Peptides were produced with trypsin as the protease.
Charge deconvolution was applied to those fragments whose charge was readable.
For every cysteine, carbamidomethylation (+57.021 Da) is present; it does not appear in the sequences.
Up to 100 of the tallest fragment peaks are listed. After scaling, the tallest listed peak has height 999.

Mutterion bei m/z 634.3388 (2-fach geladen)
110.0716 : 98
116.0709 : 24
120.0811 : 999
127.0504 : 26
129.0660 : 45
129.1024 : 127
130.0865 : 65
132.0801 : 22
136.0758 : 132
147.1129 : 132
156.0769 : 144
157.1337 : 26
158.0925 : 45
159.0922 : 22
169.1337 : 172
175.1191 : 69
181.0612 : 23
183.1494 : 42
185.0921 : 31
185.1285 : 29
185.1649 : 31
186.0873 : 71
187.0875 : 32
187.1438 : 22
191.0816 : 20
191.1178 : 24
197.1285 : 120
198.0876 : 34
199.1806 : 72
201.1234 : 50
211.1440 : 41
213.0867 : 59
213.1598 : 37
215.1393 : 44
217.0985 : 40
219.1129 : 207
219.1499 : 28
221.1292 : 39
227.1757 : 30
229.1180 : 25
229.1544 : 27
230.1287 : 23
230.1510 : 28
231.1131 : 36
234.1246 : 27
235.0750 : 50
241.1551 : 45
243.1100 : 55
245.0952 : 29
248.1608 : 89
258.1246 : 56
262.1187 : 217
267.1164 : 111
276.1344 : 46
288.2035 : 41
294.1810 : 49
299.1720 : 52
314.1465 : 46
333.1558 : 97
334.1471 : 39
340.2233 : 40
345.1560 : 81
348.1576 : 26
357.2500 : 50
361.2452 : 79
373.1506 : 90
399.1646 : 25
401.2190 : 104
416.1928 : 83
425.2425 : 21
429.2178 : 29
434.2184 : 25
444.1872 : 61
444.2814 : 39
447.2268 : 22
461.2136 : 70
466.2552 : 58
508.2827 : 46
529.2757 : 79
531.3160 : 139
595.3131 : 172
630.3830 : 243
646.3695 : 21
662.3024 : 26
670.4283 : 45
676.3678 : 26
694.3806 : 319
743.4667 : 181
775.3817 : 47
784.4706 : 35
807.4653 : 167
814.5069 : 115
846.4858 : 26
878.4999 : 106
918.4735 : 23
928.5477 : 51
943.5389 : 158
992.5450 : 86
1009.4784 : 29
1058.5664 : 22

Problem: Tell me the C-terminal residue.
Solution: Lysine (K).

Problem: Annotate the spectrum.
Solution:
147.11,y1 +K
248.16,y2 +T
361.25,y3 +L
508.28,y4 +M[Oxidation]
595.31,y5 +S
694.38,y6 +V
807.47,y7 +I
878.50,y8 +A
992.55,y9 +N
129.07,b2 +GA
276.13,b3 +F
461.21,b5 +NA
129.10,y1-H2O
130.09,y1-NH3
230.15,y2-H2O
444.28,y4-CH4SO
531.32,y5-CH4SO
630.38,y6-CH4SO
676.37,y6-H2O
743.47,y7-CH4SO
814.51,y8-CH4SO
928.55,y9-CH4SO
258.12,b3-H2O
373.15,b4-NH3
444.19,b5-NH3
299.17,internal-NAI
333.16,internal-AFN
348.16,internal-SM[Oxidation]L
447.23,internal-IVSM[Oxidation]
120.08,F immonium

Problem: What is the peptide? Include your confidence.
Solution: GAFNAIVSM[Oxidation]LTK, probability 99%

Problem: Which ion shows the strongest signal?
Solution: m/z 120.0811 is assigned as F immonium, that is, the immonium ion of phenylalanine.

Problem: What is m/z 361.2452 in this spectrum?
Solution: Ion: y3. m/z: 361.2452. Corresponds to the last 3 residues (LTK), charge 1+.

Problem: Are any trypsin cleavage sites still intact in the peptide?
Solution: No.